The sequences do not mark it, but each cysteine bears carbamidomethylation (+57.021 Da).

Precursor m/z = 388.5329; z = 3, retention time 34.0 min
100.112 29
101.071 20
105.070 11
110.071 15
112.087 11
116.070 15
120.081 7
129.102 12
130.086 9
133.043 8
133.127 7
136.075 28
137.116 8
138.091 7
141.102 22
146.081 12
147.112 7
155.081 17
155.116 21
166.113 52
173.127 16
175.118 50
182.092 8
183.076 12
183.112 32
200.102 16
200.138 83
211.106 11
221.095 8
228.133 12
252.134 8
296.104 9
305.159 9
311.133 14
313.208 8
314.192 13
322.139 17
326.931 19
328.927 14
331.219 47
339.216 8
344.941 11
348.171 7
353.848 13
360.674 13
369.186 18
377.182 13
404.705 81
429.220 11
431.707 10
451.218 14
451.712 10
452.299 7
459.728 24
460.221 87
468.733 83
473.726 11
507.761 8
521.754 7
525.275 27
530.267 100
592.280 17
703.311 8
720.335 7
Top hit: NLQAQYDRR
Probability: 99%
Runners-up: -
Modified residues: none
Monoisotopic mass: 1162.5843 Da
Mass error: -6.4 ppm
Share of listed intensity explained: 55%
Bonds covered: 7 of 8
Protein: Vacuolar protein sorting-associated protein 33B (VPS33B, Q9H267)
Protein positions: 307-315
Interpreted peaks: 101.071 [Q immonium]; 112.087 [R-NH3 immonium]; 136.075 [Y immonium]; 166.113 [y2²⁺]; 175.118 [y1]; 200.102 [internal-QA]; 200.138 [a2]; 211.106 [b2-NH3]; 228.133 [b2]; 305.159 [y4²⁺]; 313.208 [y2-H2O]; 314.192 [y2-NH3]; 331.219 [y2]; 360.674 [y5-NH3²⁺]; 369.186 [y5²⁺]; 404.705 [y6²⁺]; 429.220 [y3-NH3]; 459.728 [y7-H2O²⁺]; 460.221 [y7-NH3²⁺]; 468.733 [y7²⁺]; 525.275 [y8²⁺]; 592.280 [y4-NH3]; 720.335 [y5-NH3]

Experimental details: This one is from Homo sapiens. Digestion was done with trypsin. Fragmentation | HCD.